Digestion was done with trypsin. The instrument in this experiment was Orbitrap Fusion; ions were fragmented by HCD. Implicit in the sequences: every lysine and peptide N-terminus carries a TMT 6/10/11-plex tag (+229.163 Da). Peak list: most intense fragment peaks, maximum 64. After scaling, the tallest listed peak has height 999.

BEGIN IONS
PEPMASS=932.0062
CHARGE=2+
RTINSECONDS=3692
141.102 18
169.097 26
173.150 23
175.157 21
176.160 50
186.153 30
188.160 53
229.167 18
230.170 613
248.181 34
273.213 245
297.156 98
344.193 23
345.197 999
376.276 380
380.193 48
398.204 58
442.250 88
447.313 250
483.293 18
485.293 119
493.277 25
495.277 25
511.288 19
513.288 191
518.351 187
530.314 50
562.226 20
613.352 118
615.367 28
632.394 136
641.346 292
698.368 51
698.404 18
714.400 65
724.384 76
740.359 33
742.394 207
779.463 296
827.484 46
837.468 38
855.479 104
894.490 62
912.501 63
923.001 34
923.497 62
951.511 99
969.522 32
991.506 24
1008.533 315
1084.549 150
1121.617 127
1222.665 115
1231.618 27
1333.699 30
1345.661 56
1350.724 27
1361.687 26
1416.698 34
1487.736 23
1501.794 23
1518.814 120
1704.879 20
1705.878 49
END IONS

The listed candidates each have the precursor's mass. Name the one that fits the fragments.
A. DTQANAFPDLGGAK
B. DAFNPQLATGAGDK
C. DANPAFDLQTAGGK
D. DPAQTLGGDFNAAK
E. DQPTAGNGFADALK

D, DPAQTLGGDFNAAK. The number of matched b and y ions is 6 for A, 5 for B, 6 for C, 25 for D and 6 for E.

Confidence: confident
Fragment ions: {"y1 +K": 376.276, "y2 +A": 447.313, "y3 +A": 518.351, "y4 +N": 632.394, "y5 +F": 779.463, "y6 +D": 894.490, "y7 +G": 951.511, "y8 +G": 1008.533, "y9 +L": 1121.617, "y10 +T": 1222.665, "y11 +Q": 1350.724, "y13 +PA": 1518.814, "b1 +D": 345.197, "b2 +P": 442.250, "b3 +A": 513.288, "b4 +Q": 641.346, "b5 +T": 742.394, "b6 +L": 855.479, "b7 +G": 912.501, "b8 +G": 969.522, "b9 +D": 1084.549, "b10 +F": 1231.618, "b11 +N": 1345.661, "b12 +A": 1416.698, "b13 +A": 1487.736, "y4-NH3": 615.367, "y8-NH3": 991.506, "y11-NH3": 1333.699, "y13-NH3": 1501.794, "b3-H2O": 495.277, "b5-H2O": 724.384, "b6-H2O": 837.468, "a3": 485.293, "a4": 613.352, "a5": 714.400, "a6": 827.484, "precursor-H2O++": 923.001, "precursor-NH3++": 923.497, "internal-PA-CO": 141.102, "internal-PA": 169.097, "internal-PAQ": 297.156, "internal-PAQT": 398.204, "internal-PAQTL": 511.288, "whole tag": 230.170}